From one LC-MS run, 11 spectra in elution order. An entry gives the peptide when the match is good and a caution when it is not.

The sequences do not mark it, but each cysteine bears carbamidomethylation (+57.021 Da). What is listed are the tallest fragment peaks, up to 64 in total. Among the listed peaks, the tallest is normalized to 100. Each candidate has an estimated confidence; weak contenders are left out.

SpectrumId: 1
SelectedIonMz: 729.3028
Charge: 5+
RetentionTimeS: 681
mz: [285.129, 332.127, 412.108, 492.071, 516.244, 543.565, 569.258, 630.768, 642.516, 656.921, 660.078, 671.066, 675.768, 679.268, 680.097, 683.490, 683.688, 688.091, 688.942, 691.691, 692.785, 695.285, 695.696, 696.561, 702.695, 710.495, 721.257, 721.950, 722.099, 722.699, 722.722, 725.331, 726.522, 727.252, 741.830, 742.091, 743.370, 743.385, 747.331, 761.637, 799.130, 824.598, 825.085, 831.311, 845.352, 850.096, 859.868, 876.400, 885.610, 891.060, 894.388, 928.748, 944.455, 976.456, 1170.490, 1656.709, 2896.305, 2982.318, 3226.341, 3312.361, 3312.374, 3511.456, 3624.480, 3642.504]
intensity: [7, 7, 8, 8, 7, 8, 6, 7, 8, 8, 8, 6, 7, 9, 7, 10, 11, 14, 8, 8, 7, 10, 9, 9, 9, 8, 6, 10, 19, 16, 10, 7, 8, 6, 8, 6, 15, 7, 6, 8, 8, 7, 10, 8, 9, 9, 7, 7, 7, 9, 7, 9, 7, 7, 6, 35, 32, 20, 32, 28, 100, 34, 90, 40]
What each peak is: 516.24 is y10++ | 683.49 is y31^5 | 683.69 is y31^5 M+1 | 743.37 is y7 | 944.46 is y9 | 976.46 is y19++ | 1656.71 is y30++ | 2982.32 is y28 | 3312.36 is b31 | 3312.37 is y30 | 3642.50 is parent
Possible sequences: {"DGGTSY(+79.97)SPQENSHNHSALHSSNSHSSNPSNNPSK": "possible, 40%", "DGGTSYS(+79.97)PQENSHNHSALHSSNSHSSNPSNNPSK": "unlikely, 10%"}

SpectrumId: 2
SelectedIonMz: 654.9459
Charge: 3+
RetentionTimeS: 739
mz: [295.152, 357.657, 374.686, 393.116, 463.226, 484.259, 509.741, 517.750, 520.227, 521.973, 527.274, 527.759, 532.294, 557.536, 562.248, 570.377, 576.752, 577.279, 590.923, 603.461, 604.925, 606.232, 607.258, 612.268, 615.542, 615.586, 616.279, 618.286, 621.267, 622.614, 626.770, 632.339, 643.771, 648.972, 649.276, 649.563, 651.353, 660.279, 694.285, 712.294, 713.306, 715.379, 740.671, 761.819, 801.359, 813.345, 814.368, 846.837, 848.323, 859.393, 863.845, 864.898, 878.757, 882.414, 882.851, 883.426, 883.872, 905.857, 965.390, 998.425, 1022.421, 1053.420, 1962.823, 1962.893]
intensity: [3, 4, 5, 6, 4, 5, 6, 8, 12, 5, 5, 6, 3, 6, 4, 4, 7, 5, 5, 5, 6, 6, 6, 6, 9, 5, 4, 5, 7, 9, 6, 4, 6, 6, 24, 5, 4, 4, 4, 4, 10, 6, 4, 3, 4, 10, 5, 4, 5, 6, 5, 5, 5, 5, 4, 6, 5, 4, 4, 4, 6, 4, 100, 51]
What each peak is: 577.28 is b12-H3PO4++ | 649.28 is parent-NH3+++ | 651.35 is b7-H3PO4 | 694.29 is y6-H2O | 712.29 is y6 | 715.38 is y7-H3PO4 | 813.35 is y7 | 882.85 is y16++ | 965.39 is b9 | 998.43 is y9 | 1022.42 is b10
Possible sequences: {"TPASKS(+79.97)PSEGQTATTS(+79.97)PR": "possible, 40%", "TPASKS(+79.97)PSEGQTATT(+79.97)SPR": "unlikely, 10%", "T(+79.97)PASKSPSEGQTATTS(+79.97)PR": "unlikely, 10%", "TPAS(+79.97)KSPSEGQTATTS(+79.97)PR": "unlikely, 5%"}

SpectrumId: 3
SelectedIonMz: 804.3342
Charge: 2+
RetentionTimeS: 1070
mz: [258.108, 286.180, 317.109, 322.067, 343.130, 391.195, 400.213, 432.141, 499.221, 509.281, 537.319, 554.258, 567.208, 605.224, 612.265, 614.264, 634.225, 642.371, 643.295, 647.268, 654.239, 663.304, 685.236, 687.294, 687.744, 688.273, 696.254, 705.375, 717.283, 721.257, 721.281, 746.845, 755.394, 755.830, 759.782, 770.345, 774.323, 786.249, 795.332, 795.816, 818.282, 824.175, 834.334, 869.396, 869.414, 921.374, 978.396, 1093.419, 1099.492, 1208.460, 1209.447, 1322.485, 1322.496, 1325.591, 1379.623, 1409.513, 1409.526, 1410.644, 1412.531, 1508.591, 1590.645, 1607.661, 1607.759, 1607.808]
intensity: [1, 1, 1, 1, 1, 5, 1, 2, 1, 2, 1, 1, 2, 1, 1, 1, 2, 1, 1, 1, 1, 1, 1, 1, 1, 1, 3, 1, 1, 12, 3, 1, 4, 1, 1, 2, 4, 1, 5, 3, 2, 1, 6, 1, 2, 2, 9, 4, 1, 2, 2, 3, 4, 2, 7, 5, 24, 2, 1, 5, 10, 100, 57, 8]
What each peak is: 286.18 is b3 | 317.11 is internal SND | 391.20 is y3 | 400.21 is b4 | 612.27 is b6-H2O | 634.23 is y4 | 687.29 is b7 | 696.25 is y12-H2O++ | 721.26 is y5 | 774.32 is b8 | 795.33 is parent-H2O++ | 795.82 is parent-NH3++ | 834.33 is y6 | 869.40 is b9-H2O | 921.37 is y7 | 978.40 is y8 | 1093.42 is y9 | 1208.46 is y10 | 1322.49 is y11 | 1409.53 is y12 | 1508.59 is y13 | 1607.66 is parent
Possible sequences: {"VVSNDDGSISY(+79.97)ESR": "confident, 98%"}
Calculated mass: 1606.6512 Da; From protein: Protein strawberry notch homolog 1 (SBNO1, A3KN83); Protein positions: 897-910; Protein's organism: Homo sapiens; Residues the ladder does not order: E12-R14

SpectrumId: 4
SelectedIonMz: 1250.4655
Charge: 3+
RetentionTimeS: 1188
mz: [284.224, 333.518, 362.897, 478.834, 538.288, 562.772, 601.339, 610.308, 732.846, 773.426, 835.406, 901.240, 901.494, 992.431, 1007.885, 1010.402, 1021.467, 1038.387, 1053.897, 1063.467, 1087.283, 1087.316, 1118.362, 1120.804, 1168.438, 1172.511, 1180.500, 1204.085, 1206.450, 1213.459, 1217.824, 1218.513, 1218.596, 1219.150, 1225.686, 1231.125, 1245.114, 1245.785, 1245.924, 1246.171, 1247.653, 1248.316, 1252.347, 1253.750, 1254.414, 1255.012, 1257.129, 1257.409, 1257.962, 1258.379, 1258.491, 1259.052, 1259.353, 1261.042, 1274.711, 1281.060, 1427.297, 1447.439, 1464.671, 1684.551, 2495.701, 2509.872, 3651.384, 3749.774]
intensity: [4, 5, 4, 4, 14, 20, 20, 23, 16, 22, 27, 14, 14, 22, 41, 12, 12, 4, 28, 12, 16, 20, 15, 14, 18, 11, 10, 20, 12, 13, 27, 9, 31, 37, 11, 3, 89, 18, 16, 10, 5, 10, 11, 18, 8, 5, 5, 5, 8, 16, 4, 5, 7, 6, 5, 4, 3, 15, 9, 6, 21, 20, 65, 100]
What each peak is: 538.29 is y10++ | 601.34 is y5 | 610.31 is y12++ | 773.43 is y7 | 901.24 is b7 | 901.49 is y8 | 1087.32 is b9 | 1118.36 is b10-H3PO4 | 1217.82 is parent-H3PO4+++ | 1218.51 is y23-H3PO4++ | 1258.49 is y23-H2O++
Possible sequences: {"NS(+79.97)CQDSEADEETS(+79.97)PGFDEQEDGSSSQTANKPSR": "possible, 40%", "NSCQDS(+79.97)EADEETS(+79.97)PGFDEQEDGSSSQTANKPSR": "unlikely, 15%", "NS(+79.97)CQDSEADEET(+79.97)SPGFDEQEDGSSSQTANKPSR": "unlikely, 10%"}

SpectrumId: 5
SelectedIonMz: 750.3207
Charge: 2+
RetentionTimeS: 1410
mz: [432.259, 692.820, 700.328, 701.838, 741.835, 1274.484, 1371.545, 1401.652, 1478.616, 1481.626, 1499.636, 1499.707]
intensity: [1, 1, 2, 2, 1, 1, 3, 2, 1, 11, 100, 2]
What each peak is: 432.26 is y4 | 1274.48 is y10 | 1371.55 is y11 | 1499.64 is parent
Possible sequences: {"KPAEY(+79.97)GY(+79.97)VSLGR": "probable, 85%"}
Calculated mass: 1498.6259 Da; From protein: CCAAT/enhancer-binding protein beta (CEBPB, P17676); Protein positions: 133-144; Protein's organism: Homo sapiens; Residues the ladder does not order: A3-V8, S9-R12

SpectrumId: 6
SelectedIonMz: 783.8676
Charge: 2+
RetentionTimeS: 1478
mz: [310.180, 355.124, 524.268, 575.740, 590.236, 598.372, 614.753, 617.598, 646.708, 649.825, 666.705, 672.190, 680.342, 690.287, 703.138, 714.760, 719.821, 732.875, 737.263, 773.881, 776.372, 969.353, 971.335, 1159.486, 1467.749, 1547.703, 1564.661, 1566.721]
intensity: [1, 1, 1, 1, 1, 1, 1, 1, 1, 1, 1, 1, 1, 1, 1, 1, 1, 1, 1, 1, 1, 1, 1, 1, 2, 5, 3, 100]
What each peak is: 310.18 is y2 | 524.27 is y4 | 598.37 is b5 | 969.35 is y7 | 1566.72 is parent
Possible sequences: {"RTQIVY(+79.97)SDDVYK": "likely, 65%", "RTQIVYS(+79.97)DDVYK": "unlikely, 20%"}
From protein: Negative elongation factor E (NELFE, P18615); Protein positions: 362-373; Protein's organism: Homo sapiens

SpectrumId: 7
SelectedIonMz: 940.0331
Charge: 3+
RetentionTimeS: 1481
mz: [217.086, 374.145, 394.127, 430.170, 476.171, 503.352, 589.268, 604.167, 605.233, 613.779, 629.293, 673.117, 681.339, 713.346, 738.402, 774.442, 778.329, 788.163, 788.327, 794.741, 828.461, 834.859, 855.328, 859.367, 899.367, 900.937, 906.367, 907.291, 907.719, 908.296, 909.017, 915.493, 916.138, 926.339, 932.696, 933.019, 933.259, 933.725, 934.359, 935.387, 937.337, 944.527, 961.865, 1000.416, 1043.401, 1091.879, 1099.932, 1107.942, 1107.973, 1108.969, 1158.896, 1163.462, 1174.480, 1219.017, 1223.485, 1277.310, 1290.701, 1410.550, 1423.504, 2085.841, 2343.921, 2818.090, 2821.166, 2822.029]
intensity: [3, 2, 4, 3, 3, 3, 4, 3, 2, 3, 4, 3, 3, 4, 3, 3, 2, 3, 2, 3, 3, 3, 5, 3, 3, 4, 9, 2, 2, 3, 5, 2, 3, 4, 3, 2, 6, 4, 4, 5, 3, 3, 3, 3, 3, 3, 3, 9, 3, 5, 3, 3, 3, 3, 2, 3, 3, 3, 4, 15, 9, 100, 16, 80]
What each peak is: 217.09 is a2 | 828.46 is y7 | 915.49 is y8 | 934.36 is parent-NH3+++ | 935.39 is y15++ | 1107.94 is y18++ | 1163.46 is y19-H2O++ | 2085.84 is y17 | 2343.92 is y19 | 2818.09 is parent
Possible sequences: {"DEETEESEY(+79.97)DSEHENSEPVTNIR": "probable, 85%"}
Calculated mass: 2817.0774 Da; From protein: Pericentriolar material 1 protein (PCM1, Q15154); Protein positions: 527-549; Protein's organism: Homo sapiens; Residues the ladder does not order: D1-T4, S7-E8, Y9-N15, E17-R23

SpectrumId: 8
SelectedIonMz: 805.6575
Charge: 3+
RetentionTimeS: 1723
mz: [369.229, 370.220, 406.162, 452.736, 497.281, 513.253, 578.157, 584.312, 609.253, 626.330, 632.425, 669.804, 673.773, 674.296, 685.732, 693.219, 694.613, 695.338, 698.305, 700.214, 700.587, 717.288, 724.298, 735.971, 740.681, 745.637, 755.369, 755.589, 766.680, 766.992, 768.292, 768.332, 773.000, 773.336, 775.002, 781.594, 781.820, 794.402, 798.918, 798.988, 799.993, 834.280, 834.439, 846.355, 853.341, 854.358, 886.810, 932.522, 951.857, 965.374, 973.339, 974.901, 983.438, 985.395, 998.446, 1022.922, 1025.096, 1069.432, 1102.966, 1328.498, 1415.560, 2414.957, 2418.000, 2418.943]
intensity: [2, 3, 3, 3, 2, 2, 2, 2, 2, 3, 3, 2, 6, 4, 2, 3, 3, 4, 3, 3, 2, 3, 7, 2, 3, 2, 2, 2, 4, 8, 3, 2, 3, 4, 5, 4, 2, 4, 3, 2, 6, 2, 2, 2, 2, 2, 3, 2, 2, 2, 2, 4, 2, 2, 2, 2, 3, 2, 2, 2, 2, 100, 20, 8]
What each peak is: 369.23 is y3 | 513.25 is b4 | 609.25 is b10++ | 626.33 is b5 | 673.77 is b11++ | 717.29 is b12++ | 724.30 is y6 | 755.37 is y7-H3PO4 | 773.00 is parent-H3PO4+++ | 773.34 is parent-H3PO4+++ M+1 | 781.82 is b13++ | 799.99 is parent-NH3+++ | 834.44 is b7 | 853.34 is y7 | 886.81 is y15-NH3++ | 951.86 is y16++ | 965.37 is y8-NH3 | 974.90 is b17-H3PO4++ | 1069.43 is y9 | 1415.56 is b12-H2O | 2414.96 is parent
Possible sequences: {"LHDFLAHS(+79.97)SEESEETSS(+79.97)PPR": "unlikely, 35%", "LHDFLAHSS(+79.97)EESEETSS(+79.97)PPR": "unlikely, 30%", "LHDFLAHS(+79.97)SEESEETS(+79.97)SPPR": "unlikely, 10%", "LHDFLAHSS(+79.97)EESEETS(+79.97)SPPR": "unlikely, 5%"}

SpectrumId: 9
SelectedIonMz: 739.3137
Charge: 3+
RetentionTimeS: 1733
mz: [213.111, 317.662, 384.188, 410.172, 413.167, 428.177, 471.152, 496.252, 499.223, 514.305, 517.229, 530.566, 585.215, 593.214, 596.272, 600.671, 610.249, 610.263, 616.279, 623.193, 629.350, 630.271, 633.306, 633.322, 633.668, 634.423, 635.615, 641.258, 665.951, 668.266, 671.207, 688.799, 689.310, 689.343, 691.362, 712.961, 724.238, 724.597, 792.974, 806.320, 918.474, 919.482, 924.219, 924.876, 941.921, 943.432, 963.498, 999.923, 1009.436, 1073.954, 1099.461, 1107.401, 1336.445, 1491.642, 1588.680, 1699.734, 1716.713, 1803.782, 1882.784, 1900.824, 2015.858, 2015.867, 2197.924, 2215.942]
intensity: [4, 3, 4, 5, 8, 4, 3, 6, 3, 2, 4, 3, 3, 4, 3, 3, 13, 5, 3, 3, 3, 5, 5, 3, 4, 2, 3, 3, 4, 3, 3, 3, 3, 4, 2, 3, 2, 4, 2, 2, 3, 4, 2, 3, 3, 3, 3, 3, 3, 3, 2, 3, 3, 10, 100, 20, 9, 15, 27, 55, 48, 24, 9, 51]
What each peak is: 413.17 is b4 | 428.18 is internal DPSQ | 496.25 is y4 | 610.25 is b6-H2O | 616.28 is y5-NH3 | 633.31 is y5 | 671.21 is internal PDSAGY(+79.97) | 688.80 is y12++ | 918.47 is y8 | 919.48 is y8 M+1 | 941.92 is y17-H2O++ | 999.92 is y18-NH3++ | 1491.64 is y13 | 1588.68 is y14 | 1699.73 is y15-NH3 | 1716.71 is y15 | 1803.78 is y16 | 1882.78 is y17-H2O | 1900.82 is y17 | 2015.86 is y18 | 2215.94 is parent
Possible sequences: {"AEDPSQPDSAGY(+79.97)TALHYASR": "confident, 98%"}
Calculated mass: 2214.9219 Da; From protein: Ankyrin repeat domain-containing protein 39 (ANKRD39, Q53RE8); Protein positions: 54-73; Protein's organism: Homo sapiens; Residues the ladder does not order: A1-E2, S9-Y12, T13-L15, Y17-R20

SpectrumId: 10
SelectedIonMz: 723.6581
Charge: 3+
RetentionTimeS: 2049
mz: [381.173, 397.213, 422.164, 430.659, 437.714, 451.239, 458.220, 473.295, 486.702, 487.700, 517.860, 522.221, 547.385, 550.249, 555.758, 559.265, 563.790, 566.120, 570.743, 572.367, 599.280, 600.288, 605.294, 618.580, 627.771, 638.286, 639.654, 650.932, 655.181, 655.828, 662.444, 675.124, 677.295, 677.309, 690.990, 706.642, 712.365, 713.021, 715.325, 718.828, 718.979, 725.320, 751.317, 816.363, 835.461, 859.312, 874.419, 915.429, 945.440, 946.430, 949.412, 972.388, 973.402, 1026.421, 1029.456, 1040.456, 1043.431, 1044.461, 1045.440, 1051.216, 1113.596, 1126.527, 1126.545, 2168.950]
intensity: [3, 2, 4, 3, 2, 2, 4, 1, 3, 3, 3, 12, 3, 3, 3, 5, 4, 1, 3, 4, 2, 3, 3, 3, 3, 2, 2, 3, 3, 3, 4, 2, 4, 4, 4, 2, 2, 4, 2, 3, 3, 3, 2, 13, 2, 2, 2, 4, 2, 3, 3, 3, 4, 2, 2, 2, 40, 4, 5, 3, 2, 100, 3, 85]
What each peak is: 381.17 is b7-H3PO4++ | 437.71 is b8-H3PO4++ | 458.22 is y7++ | 486.70 is b8++ | 522.22 is b9++ | 570.74 is b10++ | 599.28 is y10++ | 627.77 is b11++ | 655.83 is y11++ | 677.30 is b12++ | 690.99 is parent-H3PO4+++ | 715.33 is y5 | 718.83 is b13-H2O++ | 816.36 is y6 | 859.31 is b7 | 874.42 is b8-H3PO4 | 915.43 is y7 | 945.44 is b9-H3PO4 | 949.41 is b16++ | 972.39 is b8 | 1026.42 is b9-NH3 | 1029.46 is y8 | 1040.46 is y17-H2O++ | 1043.43 is b9 | 1126.53 is y9 | 2168.95 is parent
Possible sequences: {"ARHDS(+79.97)PDLAPNVTY(+79.97)SLPR": "probable, 90%"}
Calculated mass: 2167.9453 Da; From protein: BUD13 homolog (BUD13, Q9BRD0); Protein positions: 267-284; Protein's organism: Homo sapiens; Residues the ladder does not order: A1-D7, Y14-L16, P17-R18

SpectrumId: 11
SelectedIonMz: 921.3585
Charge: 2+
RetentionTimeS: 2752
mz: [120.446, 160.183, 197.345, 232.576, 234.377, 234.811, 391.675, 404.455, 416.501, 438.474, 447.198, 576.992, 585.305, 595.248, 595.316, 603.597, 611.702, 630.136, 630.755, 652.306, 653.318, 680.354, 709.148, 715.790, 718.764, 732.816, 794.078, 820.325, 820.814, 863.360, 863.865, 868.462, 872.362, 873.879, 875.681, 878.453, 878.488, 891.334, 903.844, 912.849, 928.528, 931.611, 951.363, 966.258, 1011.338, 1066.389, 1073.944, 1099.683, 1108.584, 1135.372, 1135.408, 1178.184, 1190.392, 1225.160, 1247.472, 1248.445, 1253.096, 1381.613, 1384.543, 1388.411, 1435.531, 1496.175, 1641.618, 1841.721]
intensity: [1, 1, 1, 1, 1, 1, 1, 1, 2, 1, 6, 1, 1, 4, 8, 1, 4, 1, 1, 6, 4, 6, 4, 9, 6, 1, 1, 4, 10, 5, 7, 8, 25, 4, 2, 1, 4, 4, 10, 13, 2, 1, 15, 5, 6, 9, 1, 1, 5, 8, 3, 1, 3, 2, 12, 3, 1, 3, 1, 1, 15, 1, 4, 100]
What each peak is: 595.25 is b6 | 820.33 is y13++ | 872.36 is parent-H3PO4++ | 891.33 is y7 | 912.85 is parent-NH3++ | 951.36 is b8 | 1066.39 is b9 | 1135.41 is b10-H2O | 1247.47 is y9 | 1435.53 is y11
Possible sequences: {"TTGFGMIY(+79.97)DSLDY(+79.97)AK": "probable, 85%"}
Calculated mass: 1840.7032 Da; From protein: Small ribosomal subunit protein eS24 (RPS24, P62847); Protein positions: 69-83; Protein's organism: Homo sapiens; Residues the ladder does not order: G3-F4, G5-M6, I7-Y8, S10-K15

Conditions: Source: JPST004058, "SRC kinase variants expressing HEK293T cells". The sample was sourced from Homo sapiens. Conditions of this sample: strain: HEK293T; material: cell lysate; extract: TiO2 phosphopeptide enrichment. Cleavage enzyme: trypsin.